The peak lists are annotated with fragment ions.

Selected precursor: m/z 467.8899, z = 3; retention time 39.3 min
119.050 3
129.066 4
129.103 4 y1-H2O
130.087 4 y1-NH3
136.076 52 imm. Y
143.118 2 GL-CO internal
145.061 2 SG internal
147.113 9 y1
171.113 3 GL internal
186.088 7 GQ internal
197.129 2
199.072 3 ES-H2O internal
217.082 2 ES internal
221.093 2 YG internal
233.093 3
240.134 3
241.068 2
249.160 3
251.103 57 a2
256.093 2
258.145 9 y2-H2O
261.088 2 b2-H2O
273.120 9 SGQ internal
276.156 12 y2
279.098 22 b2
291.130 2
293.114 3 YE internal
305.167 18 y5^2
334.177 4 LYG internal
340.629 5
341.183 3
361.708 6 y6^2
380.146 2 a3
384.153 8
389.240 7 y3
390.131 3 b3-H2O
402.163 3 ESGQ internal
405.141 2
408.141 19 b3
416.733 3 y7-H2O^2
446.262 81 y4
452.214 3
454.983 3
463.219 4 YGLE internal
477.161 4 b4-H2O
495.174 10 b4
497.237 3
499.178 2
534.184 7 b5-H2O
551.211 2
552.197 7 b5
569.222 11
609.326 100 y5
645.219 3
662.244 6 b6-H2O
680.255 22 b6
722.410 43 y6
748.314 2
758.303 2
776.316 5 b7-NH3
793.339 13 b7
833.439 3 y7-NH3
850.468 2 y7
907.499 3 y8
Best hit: DYESGQLYGLEK (prob. 0.99)
Modifications: none; Mass error: +1.4 ppm; Observed mass: 1400.648 Da; Residues whose order the peaks leave open: D1-Y2

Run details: The analysed material came from Homo sapiens. The proteins were cleaved with trypsin. Fragmentation technique: HCD.